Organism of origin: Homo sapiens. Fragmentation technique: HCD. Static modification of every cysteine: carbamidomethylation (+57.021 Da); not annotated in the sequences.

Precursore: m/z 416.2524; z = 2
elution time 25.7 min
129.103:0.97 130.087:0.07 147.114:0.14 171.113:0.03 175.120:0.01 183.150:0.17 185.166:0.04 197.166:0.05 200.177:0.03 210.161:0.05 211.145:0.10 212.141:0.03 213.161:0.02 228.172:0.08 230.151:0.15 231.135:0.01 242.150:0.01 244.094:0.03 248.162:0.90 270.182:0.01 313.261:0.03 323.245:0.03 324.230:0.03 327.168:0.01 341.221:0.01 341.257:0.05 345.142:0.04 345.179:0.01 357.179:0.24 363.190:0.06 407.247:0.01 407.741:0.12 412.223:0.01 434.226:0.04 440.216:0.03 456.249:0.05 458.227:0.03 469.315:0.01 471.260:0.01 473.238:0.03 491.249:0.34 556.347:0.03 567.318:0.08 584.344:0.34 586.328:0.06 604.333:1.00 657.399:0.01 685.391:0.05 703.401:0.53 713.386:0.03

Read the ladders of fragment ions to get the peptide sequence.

From precursor m/z 416.2524 and charge 2+, the neutral mass comes to 830.490 Da.

Starting from water plus a proton (19.018), the y series reads from the C-terminus:
y1 147.114: +128.096 = K
y2 248.162: +101.048 = T
y3 363.190: +115.028 = D
y4 434.226: +71.036 = A
y5 491.249: +57.023 = G
y6 604.333: +113.084 = L/I
y7 703.401: +99.068 = V
Gap between the last y ion and the whole peptide (MH+): 128.10 = K

The b ladder begins at 1.007 (a proton) and is read from the N-terminus:
b2 228.172: +227.165 = a gap that fits K + V (order open)
b3 341.257: +113.085 = L/I
b? 469.315: +128.058 = a gap that fits Q, or A + G (order open)
b? 584.344: +115.029 = D
b? 685.391: +101.047 = T
What is left from the last b ion to MH+ less water: 128.10 = K

matched_peptide = KVIGADTK; calculated_mass = 830.486 Da. Note that the steps do not separate L from I.

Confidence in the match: 99%
Identified fragments: 129.103 = y1-18; 130.087 = y1-17; 147.114 = y1; 171.113 = internal IG; 185.166 = internal VI-28; 200.177 = a2; 210.161 = b2-18; 211.145 = b2-17; 213.161 = internal VI; 228.172 = b2; 230.151 = y2-18; 231.135 = y2-17; 242.150 = internal IGA; 244.094 = internal GAD; 248.162 = y2; 270.182 = internal VIG; 313.261 = a3; 323.245 = b3-18; 324.230 = b3-17; 341.221 = internal VIGA; 341.257 = b3; 345.142 = internal GADT; 345.179 = y3-18; 357.179 = internal IGAD; 363.190 = y3; 407.247 = p-18^2+; 407.741 = p-17^2+; 434.226 = y4; 469.315 = b5; 473.238 = y5-18; 491.249 = y5; 556.347 = a6; 567.318 = b6-17; 584.344 = b6; 586.328 = y6-18; 604.333 = y6; 657.399 = a7; 685.391 = b7; 703.401 = y7